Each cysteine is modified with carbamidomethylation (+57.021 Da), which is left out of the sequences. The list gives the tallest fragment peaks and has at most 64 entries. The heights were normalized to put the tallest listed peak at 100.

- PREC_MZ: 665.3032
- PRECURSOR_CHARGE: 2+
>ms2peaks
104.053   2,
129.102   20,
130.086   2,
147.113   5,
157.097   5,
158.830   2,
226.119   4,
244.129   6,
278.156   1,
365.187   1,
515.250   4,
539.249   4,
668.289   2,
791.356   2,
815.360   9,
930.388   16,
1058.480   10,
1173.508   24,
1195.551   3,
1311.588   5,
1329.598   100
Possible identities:
  GVDKDFESSSMK (firm)
Monoisotopic mass: 1328.5918 Da
Precursor error: +0.0 ppm
Intensity explained: 94%
Protein: E3 ubiquitin-protein ligase RBBP6 (RBBP6, Q7Z6E9)
Position in protein: 1155-1166
Species: Homo sapiens
Measured neutral mass: 1328.592 Da
Residues the ladder does not order: G1-V2
Interpreted peaks: M immonium 104.05; a2+ 129.10; y1-NH3+ 130.09; y1+ 147.11; b2+ 157.10; a3+ 244.13; y2+ 278.16; y3+ 365.19; b5+ 515.25; y5+ 539.25; y6+ 668.29; b7+ 791.36; y7+ 815.36; y8+ 930.39; y9+ 1058.48; y10+ 1173.51; precursor+ 1329.60

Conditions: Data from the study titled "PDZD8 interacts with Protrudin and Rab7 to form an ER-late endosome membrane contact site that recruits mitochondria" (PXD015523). Species sampled: Homo sapiens. Experimental condition: strain: HCT116; material: cells; treatment: DSP crosslinking; extract: immunoprecipitation, on-bead tryptic digest. Protein cleavage by trypsin. Instrument = Q Exactive Plus. Note that fragments of known charge are reported as if singly charged.